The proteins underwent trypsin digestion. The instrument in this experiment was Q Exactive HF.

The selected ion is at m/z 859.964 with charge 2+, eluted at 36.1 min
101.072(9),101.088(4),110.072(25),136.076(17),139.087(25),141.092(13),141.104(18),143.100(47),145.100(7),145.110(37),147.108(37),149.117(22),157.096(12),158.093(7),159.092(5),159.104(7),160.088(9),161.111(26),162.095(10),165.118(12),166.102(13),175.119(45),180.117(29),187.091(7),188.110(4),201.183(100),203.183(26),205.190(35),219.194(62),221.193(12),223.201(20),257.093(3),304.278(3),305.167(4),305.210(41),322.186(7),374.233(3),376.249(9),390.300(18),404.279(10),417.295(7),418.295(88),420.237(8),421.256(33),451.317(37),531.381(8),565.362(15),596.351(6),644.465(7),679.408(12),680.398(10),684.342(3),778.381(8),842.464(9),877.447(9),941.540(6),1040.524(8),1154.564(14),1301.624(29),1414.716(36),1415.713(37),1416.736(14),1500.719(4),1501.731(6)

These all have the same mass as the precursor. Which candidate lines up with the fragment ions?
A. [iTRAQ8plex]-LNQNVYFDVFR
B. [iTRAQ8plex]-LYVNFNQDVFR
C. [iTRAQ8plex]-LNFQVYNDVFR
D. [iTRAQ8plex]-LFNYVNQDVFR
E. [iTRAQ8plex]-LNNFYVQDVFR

D, which is [iTRAQ8plex]-LFNYVNQDVFR. Per candidate, the matched b and y ions number 5 for A, 7 for B, 7 for C, 13 for D and 5 for E.

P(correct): 99%
What each peak is: 101.072 Q immonium; 136.076 Y immonium; 158.093 y1-NH3; 175.119 y1; 305.167 y2-NH3; 305.210 intact tag; 322.186 y2; 390.300 a1; 418.295 b1; 421.256 y3; 565.362 b2; 679.408 b3; 778.381 y6; 842.464 b4; 877.447 y7; 941.540 b5; 1040.524 y8; 1154.564 y9; 1301.624 y10